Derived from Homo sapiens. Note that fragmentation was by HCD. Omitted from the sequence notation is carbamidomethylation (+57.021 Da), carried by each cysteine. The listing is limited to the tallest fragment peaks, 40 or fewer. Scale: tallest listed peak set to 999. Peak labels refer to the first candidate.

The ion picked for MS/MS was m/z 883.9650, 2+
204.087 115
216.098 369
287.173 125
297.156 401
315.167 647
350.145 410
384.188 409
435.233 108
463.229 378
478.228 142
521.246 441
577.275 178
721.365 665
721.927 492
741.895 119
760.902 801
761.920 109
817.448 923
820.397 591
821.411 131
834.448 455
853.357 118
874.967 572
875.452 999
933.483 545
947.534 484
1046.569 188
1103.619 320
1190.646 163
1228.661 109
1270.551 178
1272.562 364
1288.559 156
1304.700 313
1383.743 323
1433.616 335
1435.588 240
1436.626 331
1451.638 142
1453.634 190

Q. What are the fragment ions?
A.
| m/z | ion |
|---|---|
| 384.19 | y3 |
| 521.25 | y4 |
| 721.37 | y6 |
| 834.45 | y7 |
| 947.53 | y8 |
| 1103.62 | y10 |
| 1190.65 | y11 |
| 1304.70 | y12 |
| 350.15 | b3 |
| 463.23 | b4 |
| 577.28 | b5 |
| 820.40 | b8 |
| 933.48 | b9 |
| 1046.57 | b10 |
| 1383.74 | b13 |
| 760.90 | b14^2 |
| 817.45 | b15^2 |
| 1228.66 | b12-H2O |
| 435.23 | a4 |
| 874.97 | precursor-H2O^2 |
| 875.45 | precursor-NH3^2 |
| 297.16 | int(LNS-H2O) |
| 315.17 | int(LNS) |

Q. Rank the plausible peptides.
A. [Gln->pyro-Glu]-QTHLNSGVILSIHHLD
Confidence: 0.99
Alternative assignments: nothing close

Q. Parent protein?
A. Protein kinase C-binding protein NELL2 (NELL2, Q99435), residues 95 to 110.